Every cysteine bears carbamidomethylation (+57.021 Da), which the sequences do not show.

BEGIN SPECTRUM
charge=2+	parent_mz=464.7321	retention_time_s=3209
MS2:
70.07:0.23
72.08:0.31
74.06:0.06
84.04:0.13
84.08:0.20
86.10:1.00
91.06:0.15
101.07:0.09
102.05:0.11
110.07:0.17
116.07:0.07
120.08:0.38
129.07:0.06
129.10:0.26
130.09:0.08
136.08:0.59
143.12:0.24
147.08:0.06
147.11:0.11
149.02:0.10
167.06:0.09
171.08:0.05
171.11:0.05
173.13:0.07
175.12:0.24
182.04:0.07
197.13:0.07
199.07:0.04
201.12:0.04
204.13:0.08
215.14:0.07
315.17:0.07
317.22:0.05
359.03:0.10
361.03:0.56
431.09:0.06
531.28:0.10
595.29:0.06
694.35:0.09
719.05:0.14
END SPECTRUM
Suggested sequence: GLYSM(+15.99)SVR (probable)
PTMs: oxidation on M5
Elemental formula: C39H65N11O13S
Calculated monoisotopic mass: 927.4484 Da
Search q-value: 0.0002
Observed mass: 927.450 Da
Fragment matches:
- 175.12: y1
- 595.29: y5
- 171.11: b2
- 531.28: y5-CH4SO
- 694.35: y6-CH4SO
- 143.12: a2
- 72.08: imm(V)
- 86.10: imm(L/I)
- 136.08: imm(Y)

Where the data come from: The biological material was derived from Schistosoma mansoni. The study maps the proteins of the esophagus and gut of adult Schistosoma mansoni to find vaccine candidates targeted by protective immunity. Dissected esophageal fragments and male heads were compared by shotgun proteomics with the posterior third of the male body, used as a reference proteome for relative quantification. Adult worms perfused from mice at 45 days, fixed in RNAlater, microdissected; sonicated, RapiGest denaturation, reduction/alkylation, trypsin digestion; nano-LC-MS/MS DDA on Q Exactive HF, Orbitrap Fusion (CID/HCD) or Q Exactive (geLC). Sample details: material: male head; time: adult, 45 days after mouse infection; sex: male. Peptides were generated by digestion with trypsin.